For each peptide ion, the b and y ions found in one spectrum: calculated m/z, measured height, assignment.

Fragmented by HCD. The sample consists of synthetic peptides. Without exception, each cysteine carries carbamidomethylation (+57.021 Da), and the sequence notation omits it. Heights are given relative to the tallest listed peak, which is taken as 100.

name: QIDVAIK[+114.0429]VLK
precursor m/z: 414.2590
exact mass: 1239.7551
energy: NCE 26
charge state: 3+
147.113 <48> "y1"
242.150 <7> "b2"
260.197 <39> "y2"
301.205 <16> "y4^2+"
357.177 <9> "b3"
357.747 <23> "y5^2+"
359.265 <43> "y3"
393.266 <24> "y6^2+"
442.800 <7> "y7^2+"
456.245 <18> "b4"
500.313 <4> "y8^2+"
527.282 <34> "b5"
601.403 <100> "y4"
640.366 <10> "b6"
714.487 <33> "y5"
785.524 <31> "y6"

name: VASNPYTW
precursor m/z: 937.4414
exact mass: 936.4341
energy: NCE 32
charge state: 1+
171.113 <26> "b2"
205.097 <13> "y1"
258.145 <8> "b3"
306.145 <100> "y2"
372.188 <25> "b4"
469.241 <9> "b5"
566.261 <93> "y4"
632.304 <8> "b6"
680.304 <9> "y5"
733.352 <6> "b7"

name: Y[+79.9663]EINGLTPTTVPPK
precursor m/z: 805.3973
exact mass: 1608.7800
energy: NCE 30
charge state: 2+
147.113 <3> "y1"
244.166 <15> "y2"
341.218 <100> "y3"
373.080 <55> "b2"
440.287 <3> "y4"
486.164 <4> "b3"
657.228 <4> "b5"
739.435 <25> "y7"
840.483 <28> "y8"
953.567 <4> "y9"
1010.588 <20> "y10"
1124.631 <28> "y11"
1237.715 <7> "y12"

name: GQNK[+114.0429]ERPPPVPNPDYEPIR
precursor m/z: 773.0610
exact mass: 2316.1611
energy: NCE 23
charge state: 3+
175.119 <2> "y1"
186.087 <8> "b2"
385.256 <3> "y3"
414.210 <3> "b6^2+"
445.224 <14> "y7^2+"
462.736 <2> "b7^2+"
502.246 <2> "y8^2+"
511.262 <6> "b8^2+"
542.268 <6> "b4"
550.772 <100> "y9^2+"
559.789 <6> "b9^2+"
609.323 <61> "b10^2+"
657.849 <6> "b11^2+"
671.311 <2> "b5"
677.362 <7> "y5"
697.359 <5> "y12^2+"
714.871 <20> "b12^2+"
745.886 <51> "y13^2+"
792.389 <2> "y6"
820.911 <4> "b14^2+"
823.936 <7> "y14^2+"
827.412 <33> "b6"
888.457 <10> "y15^2+"
889.441 <50> "y7"
966.964 <3> "b16^2+"
1003.484 <9> "y8"
1009.526 <8> "y16^2+"
1066.548 <16> "y17^2+"
1100.537 <64> "y9"
1217.639 <62> "b10"
1296.658 <2> "y11"
1428.734 <3> "b12"

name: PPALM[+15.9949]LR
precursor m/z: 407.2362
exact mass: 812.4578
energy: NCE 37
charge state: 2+
175.119 <62> "y1"
195.113 <10> "b2"
266.150 <10> "b3"
288.203 <29> "y2"
358.710 <48> "y6^2+"
379.234 <5> "b4"
435.238 <19> "y3"
548.323 <57> "y4"
619.360 <100> "y5"
716.412 <57> "y6"

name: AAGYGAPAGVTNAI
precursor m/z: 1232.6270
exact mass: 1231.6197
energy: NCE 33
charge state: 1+
143.081 <3> "b2"
200.103 <6> "b3"
203.139 <2> "y2"
317.182 <5> "y3"
363.166 <3> "b4"
418.230 <12> "y4"
420.188 <28> "b5"
491.225 <29> "b6"
588.278 <13> "b7"
659.315 <8> "b8"
716.336 <11> "b9"
742.409 <100> "y8"
813.446 <7> "y9"
815.405 <10> "b10"
916.452 <2> "b11"
1030.495 <2> "b12"
1101.532 <2> "b13"

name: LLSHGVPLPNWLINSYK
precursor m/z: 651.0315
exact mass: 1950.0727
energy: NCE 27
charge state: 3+
147.113 <3> "y1"
227.175 <2> "b2"
304.182 <2> "b6^2+"
310.176 <3> "y2"
352.708 <26> "b7^2+"
369.213 <1> "y6^2+"
397.208 <5> "y3"
409.250 <7> "b8^2+"
451.266 <3> "b4"
457.777 <7> "b9^2+"
462.253 <5> "y7^2+"
508.288 <5> "b5"
511.251 <20> "y4"
514.798 <5> "b10^2+"
567.801 <100> "y9^2+"
607.356 <47> "b6"
607.838 <15> "b11^2+"
624.335 <54> "y5"
664.380 <5> "b12^2+"
672.869 <3> "y11^2+"
704.409 <9> "b7"
737.419 <41> "y6"
817.493 <89> "b8"
862.960 <4> "y15^2+"
923.499 <32> "y7"
1028.589 <24> "b10"
1037.542 <18> "y8"
1134.594 <28> "y9"
1214.668 <3> "b11"

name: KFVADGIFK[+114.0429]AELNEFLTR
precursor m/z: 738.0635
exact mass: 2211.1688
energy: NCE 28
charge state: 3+
175.119 <20> "y1"
276.167 <30> "y2"
375.239 <21> "b3"
389.251 <17> "y3"
446.276 <31> "b4"
536.319 <36> "y4"
560.811 <12> "b9^2+"
561.303 <34> "b5"
596.330 <13> "b10^2+"
618.325 <12> "b6"
660.851 <16> "b11^2+"
665.362 <38> "y5"
667.857 <57> "y10^2+"
717.393 <20> "b12^2+"
731.409 <42> "b7"
741.391 <31> "y11^2+"
774.414 <6> "b13^2+"
779.405 <100> "y6"
826.444 <68> "y13^2+"
838.936 <10> "b14^2+"
878.477 <57> "b8"
883.957 <18> "y14^2+"
892.489 <83> "y7"
919.476 <41> "y15^2+"
969.012 <28> "y16^2+"
1021.531 <79> "y8"
1042.544 <27> "y17^2+"
1092.568 <89> "y9"
1120.615 <8> "b9"
1191.652 <7> "b10"
1334.706 <11> "y10"
1481.775 <7> "y11"

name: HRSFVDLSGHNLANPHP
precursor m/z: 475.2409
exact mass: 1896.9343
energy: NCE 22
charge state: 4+
116.071 <60> "y1"
314.172 <40> "b5^2+"
371.685 <40> "b6^2+"
379.525 <40> "b10^3+"
417.539 <100> "b11^3+"
455.234 <60> "b12^3+"
516.927 <20> "b14^3+"
522.255 <40> "y10^2+"
535.262 <40> "y5"
578.797 <20> "y11^2+"
636.310 <20> "y12^2+"
774.887 <40> "b14^2+"